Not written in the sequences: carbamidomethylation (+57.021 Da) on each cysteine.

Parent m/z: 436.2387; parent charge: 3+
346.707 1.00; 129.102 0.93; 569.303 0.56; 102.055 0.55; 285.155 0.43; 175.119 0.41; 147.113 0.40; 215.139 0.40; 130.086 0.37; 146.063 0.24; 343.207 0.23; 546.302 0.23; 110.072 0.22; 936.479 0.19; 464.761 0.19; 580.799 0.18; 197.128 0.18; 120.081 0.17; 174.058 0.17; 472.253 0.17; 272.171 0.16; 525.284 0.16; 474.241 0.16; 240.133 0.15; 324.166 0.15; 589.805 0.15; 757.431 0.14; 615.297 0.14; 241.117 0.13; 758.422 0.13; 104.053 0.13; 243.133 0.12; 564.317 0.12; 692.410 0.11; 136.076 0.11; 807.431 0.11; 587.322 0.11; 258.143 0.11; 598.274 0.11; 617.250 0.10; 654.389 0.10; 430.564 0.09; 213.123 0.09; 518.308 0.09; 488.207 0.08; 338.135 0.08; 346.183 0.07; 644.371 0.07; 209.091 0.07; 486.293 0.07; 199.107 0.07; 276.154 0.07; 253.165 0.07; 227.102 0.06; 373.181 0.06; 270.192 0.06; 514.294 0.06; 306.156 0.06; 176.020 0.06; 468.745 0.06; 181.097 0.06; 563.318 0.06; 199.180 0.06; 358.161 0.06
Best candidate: KEIEDLRFEK
Probability correct: 0.99
PTMs: none; Elemental formula: C58H95N15O19; Mass error: +1.1 ppm; Protein: Coiled-coil domain-containing protein 63 (CCDC63, Q8NA47); Order not fixed by the main ion series: L6-F8
Fragment assignments: 102.055 immonium E, 120.081 immonium F, 129.102 y1-H2O, 130.086 y1-NH3, 147.113 y1, 240.133 b2-H2O, 241.117 b2-NH3, 258.143 b2, 276.154 y2, 346.707 y5++, 358.161 int IED, 430.564 precursor-NH3+++, 468.745 y7++, 525.284 y8++, 546.302 int LRFE, 580.799 b9++, 589.805 y9++, 598.274 b5-NH3, 615.297 b5, 692.410 y5, 807.431 y6, 936.479 y7

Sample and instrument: The sample comes from Homo sapiens. Sample details: material: ejaculated spermatozoa. The protease used was trypsin. The spectra were recorded with HCD fragmentation.